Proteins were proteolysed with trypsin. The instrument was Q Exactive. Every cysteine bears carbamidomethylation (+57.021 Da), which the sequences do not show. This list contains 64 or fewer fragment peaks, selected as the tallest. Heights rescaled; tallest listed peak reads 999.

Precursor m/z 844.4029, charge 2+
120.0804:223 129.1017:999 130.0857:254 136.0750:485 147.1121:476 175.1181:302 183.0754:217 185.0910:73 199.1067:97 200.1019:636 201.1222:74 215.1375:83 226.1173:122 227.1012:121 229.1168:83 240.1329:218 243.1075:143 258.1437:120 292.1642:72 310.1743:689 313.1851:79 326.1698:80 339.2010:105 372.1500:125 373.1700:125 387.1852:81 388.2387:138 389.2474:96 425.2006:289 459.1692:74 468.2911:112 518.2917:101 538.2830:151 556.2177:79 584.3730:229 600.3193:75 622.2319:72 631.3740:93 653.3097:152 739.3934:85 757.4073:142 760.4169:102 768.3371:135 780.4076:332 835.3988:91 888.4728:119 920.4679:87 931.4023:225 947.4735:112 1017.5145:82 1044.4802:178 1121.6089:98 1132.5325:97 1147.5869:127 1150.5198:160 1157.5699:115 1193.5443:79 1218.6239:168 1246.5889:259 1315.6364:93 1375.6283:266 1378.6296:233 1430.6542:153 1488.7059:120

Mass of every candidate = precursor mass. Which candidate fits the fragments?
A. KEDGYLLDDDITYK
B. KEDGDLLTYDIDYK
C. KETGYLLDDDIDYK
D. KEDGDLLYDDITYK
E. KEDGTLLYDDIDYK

E
Per candidate, the matched b and y ions number 7 for A, 11 for B, 11 for C, 7 for D and 17 for E.

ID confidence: 99%
Peaks accounted for: y1-H2O (129.1017), y1-NH3 (130.0857), Imm-Y (136.0750), y1 (147.1121), int DI-CO (201.1222), int TL (215.1375), int DI (229.1168), b2-H2O (240.1329), b2 (258.1437), y2-H2O (292.1642), y2 (310.1743), b3 (373.1700), int DGTL (387.1852), y3 (425.2006), int DDID (459.1692), y4 (538.2830), y5 (653.3097), b7-H2O (739.3934), b7 (757.4073), y6 (768.3371), precursor-H2O 2+ (835.3988), b8 (920.4679), y7 (931.4023), y8 (1044.4802), b10 (1150.5198), y9 (1157.5699), b11-NH3 (1246.5889), y11 (1315.6364), b12 (1378.6296), y12 (1430.6542)